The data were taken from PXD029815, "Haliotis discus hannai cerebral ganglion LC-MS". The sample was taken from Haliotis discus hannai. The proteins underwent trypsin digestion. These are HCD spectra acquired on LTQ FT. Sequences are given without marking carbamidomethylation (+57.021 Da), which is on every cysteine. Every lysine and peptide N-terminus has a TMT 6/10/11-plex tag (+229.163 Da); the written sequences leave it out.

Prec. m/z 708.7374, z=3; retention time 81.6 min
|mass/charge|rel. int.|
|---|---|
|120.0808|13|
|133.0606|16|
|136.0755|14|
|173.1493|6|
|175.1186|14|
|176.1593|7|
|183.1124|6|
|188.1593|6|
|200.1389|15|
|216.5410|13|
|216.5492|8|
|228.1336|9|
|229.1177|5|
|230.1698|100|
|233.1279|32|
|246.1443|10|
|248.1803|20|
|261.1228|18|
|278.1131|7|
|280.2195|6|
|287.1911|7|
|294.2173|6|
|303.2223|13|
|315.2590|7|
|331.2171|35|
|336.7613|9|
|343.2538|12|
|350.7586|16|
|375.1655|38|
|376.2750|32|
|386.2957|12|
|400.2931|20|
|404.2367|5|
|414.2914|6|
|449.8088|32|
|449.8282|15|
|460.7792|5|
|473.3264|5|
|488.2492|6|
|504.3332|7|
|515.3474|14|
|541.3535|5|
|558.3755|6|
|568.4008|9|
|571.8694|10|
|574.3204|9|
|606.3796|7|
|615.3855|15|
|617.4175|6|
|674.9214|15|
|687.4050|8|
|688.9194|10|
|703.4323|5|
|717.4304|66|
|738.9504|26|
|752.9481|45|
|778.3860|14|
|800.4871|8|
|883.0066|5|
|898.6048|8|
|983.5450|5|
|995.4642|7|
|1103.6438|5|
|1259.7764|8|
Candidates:
* TPLKPFSFGAPYNLN (confidence 99%)
Chemical formula: C96[13C]8H156N20[15N]2O25
Theoretical neutral mass: 2123.1821 Da
Cleavages seen: 11 of 14
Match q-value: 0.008
From protein: Hemocyanin type 1 (A0A7R6RYX0)
Protein positions: 1930-1944
Termini: one end was not made by the enzyme
Order not shown by the fragments: P2-L3, P5-F6, P11-Y12
What each peak is: 230.1698 (intact tag), 717.4304 (b9++), 752.9481 (b10++), 375.1655 (int(PYN)), 331.2171 (b1), 449.8088 (b4++), 133.0606 (y1), 615.3855 (b7++), 136.0755 (immonium Y), 120.0808 (immonium F), 303.2223 (a1), 246.1443 (y2), 688.9194 (b8++), 571.8694 (b6++), 568.4008 (int(PLK)), 228.1336 (y2-H2O), 898.6048 (b4), 606.3796 (b7-H2O++), 488.2492 (int(PYNL)), 883.0066 (b12++), 229.1177 (y2-NH3), 541.3535 (b3)